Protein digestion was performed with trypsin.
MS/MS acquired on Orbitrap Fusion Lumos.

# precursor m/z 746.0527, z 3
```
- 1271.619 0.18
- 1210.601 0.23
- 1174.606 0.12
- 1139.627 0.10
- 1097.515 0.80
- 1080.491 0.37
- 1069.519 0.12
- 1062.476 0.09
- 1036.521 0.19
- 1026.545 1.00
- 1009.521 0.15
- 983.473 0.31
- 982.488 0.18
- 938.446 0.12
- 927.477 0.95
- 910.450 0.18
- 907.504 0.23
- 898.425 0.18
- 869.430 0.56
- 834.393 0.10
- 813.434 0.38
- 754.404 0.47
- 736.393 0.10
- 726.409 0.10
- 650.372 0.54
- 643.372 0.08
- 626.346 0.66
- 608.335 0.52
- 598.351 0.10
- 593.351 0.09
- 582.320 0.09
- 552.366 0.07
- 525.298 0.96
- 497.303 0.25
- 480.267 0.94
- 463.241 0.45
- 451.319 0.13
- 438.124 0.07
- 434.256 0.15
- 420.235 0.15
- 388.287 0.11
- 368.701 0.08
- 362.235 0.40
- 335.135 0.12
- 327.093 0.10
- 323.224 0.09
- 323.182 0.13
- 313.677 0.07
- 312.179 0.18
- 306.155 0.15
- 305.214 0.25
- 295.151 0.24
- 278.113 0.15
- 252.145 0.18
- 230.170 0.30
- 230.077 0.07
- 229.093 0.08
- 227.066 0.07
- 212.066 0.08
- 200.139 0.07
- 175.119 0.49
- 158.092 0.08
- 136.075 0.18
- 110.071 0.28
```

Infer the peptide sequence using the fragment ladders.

The precursor at m/z 746.0527 with charge 3+ has a neutral mass of 2235.136 Da.

The y-ion series, read from the C-terminus, with a start of 19.018 (water plus a proton):
y1 175.119: +156.101 = R
y2 312.179: +137.060 = H
y4 480.267: +168.088 = a gap, perhaps A + P
y5 593.351: +113.084 = L/I
y6 650.372: +57.021 = G
y7 813.434: +163.062 = Y
y8 927.477: +114.043 = N
y9 1026.545: +99.068 = V
y10 1139.627: +113.082 = L/I
What remains between the final y ion and the whole peptide (MH+)? 1096.52 = an unassigned stretch

Series: b; read from: N-terminus; start: a proton (1.007):
b1 362.235: +361.228 = G with the terminal +304.21
b2 525.298: +163.063 = Y
b3 626.346: +101.048 = T
b4 754.404: +128.058 = Q
b5 869.430: +115.026 = D
b6 983.473: +114.043 = N
b7 1097.515: +114.042 = N
b8 1210.601: +113.086 = L/I

Combined: [+304.2071]-GYTQDNNLVNYGL[168.088]HR. These steps give only the mass of each gap. Leu and Ile weigh the same, so both are written L.

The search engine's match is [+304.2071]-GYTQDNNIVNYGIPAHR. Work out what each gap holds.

Gap 168.088 -> PA (168.090)
Its calculated mass is 2235.136 Da, and the precursor gives 2235.136.

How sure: 0.99
Fragment assignments:
110.071	immonium H
136.075	immonium Y
158.092	y1-NH3
175.119	y1
229.093	internal NN
230.077	internal DN
278.113	internal NY
295.151	y2-NH3
305.214	cleaved tag
306.155	internal PAH
312.179	y2
335.135	internal NYG
362.235	b1
463.241	y4-NH3
480.267	y4
497.303	a2
525.298	b2
593.351	y5
598.351	a3
608.335	b3-H2O
626.346	b3
650.372	y6
726.409	a4
736.393	b4-H2O
754.404	b4
813.434	y7
869.430	b5
910.450	y8-NH3
927.477	y8
983.473	b6
1009.521	y9-NH3
1026.545	y9
1069.519	a7
1080.491	b7-NH3
1097.515	b7
1139.627	y10
1210.601	b8